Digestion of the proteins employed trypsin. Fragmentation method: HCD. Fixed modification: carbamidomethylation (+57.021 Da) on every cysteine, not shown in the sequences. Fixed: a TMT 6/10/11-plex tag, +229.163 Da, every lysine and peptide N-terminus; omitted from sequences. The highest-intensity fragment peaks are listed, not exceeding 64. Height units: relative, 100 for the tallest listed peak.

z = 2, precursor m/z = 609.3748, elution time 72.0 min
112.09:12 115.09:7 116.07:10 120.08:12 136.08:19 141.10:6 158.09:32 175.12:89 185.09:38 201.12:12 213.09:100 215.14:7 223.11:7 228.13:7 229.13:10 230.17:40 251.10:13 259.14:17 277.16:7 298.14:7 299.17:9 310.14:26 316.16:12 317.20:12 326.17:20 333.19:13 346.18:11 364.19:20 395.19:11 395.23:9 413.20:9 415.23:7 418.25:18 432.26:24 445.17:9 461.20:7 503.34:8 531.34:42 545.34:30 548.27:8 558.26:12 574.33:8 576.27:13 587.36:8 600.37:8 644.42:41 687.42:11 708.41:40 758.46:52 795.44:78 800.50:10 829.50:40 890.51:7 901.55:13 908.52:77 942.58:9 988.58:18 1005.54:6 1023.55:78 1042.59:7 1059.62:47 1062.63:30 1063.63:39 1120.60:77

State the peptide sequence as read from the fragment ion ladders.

The precursor ion (m/z 609.3748, charge 2+) has a neutral mass of 1216.735 Da.

Starting from water plus a proton (19.018), the y series reads from the C-terminus:
y1 175.12: +156.10 = R
y 574.33: +399.21 = unidentified residues
y 687.42: +113.09 = L/I
y 800.50: +113.08 = L/I
y 901.55: +101.05 = T
From the last y ion up to MH+: 316.19 = S with the terminal +229.16

In the b series, reading runs from the N-terminus and begins at a proton (1.007):
b1 317.20: +316.19 = S with the terminal +229.16
b2 418.25: +101.05 = T
b3 531.34: +113.09 = L/I
b4 644.42: +113.08 = L/I
b5 758.46: +114.04 = N
b6 829.50: +71.04 = A
b7 942.58: +113.08 = L/I
Gap from the last b ion to MH+ - H2O: 257.15 = a gap that may be R + T (this step gives no order)

From b 942.58, y 175.12 and the neutral mass: 101.05 = T

The matched peptide is STLLNALTR, calculated mass 1216.734 Da. The ladders do not distinguish L from I.

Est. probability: 0.99
Ions assigned: 175.12 y1 +R | 574.33 y5 | 687.42 y6 +L | 800.50 y7 +L | 901.55 y8 +T | 317.20 b1 +S | 418.25 b2 +T | 531.34 b3 +L | 644.42 b4 +L | 758.46 b5 +N | 829.50 b6 +A | 942.58 b7 +L | 158.09 y1-NH3 | 259.14 y2-NH3 | 503.34 a3 | 600.37 parent-H2O^2+ | 299.17 LNA internal | 112.09 immonium R-NH3 | 230.17 cleaved tag